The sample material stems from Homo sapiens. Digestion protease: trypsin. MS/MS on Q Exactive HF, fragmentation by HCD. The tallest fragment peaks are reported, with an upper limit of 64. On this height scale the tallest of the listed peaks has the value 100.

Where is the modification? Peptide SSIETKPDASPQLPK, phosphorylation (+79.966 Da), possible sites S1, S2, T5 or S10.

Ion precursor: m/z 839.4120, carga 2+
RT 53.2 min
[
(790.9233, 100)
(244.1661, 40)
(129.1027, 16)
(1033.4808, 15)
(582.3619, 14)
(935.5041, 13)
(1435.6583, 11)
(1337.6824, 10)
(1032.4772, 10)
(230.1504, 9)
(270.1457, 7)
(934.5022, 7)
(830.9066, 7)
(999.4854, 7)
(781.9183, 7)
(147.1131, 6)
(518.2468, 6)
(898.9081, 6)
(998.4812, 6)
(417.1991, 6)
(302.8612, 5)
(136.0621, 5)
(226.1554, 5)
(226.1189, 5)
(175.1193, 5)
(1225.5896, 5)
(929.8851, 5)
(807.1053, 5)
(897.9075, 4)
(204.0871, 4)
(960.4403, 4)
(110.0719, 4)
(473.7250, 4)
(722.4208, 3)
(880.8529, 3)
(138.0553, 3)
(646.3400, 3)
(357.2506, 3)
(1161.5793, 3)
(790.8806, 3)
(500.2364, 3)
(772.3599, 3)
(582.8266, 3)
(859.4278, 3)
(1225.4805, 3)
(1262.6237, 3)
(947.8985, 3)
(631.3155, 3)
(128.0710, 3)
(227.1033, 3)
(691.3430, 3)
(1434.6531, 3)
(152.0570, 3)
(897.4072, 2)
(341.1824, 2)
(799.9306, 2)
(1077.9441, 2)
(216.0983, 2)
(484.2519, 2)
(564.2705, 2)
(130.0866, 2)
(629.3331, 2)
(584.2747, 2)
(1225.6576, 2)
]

Ion evidence (b5 at 518.2468, b6 at 646.3400 and y9 at 1032.4772) fits S10, not T5. For b4 at 417.1991, b5 at 518.2468 and y9 at 1032.4772, S10 gives a match and placement on S2 gives none. With the modification on S10 there is a fit to b4 at 417.1991, b5 at 518.2468 and y9 at 1032.4772; with it on S1 there is not. Site = S10; peptide = SSIETKPDAS(+79.97)PQLPK.

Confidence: near certain
Identified fragments: y1-H2O = 129.1027 | y1-NH3 = 130.0866 | y1 = 147.1131 | y2-H2O = 226.1554 | y2 = 244.1661 | b3-H2O = 270.1457 | int. KPD = 341.1824 | y3 = 357.2506 | b4 = 417.1991 | b5-H2O = 500.2364 | b5 = 518.2468 | y5 = 582.3619 | y11^2+ = 631.3155 | b6 = 646.3400 | y7-H3PO4 = 722.4208 | y9-H3PO4 = 934.5022 | b10-H3PO4 = 998.4812 | b10-H3PO4 isotope = 999.4854 | y9 = 1032.4772 | b13 = 1434.6531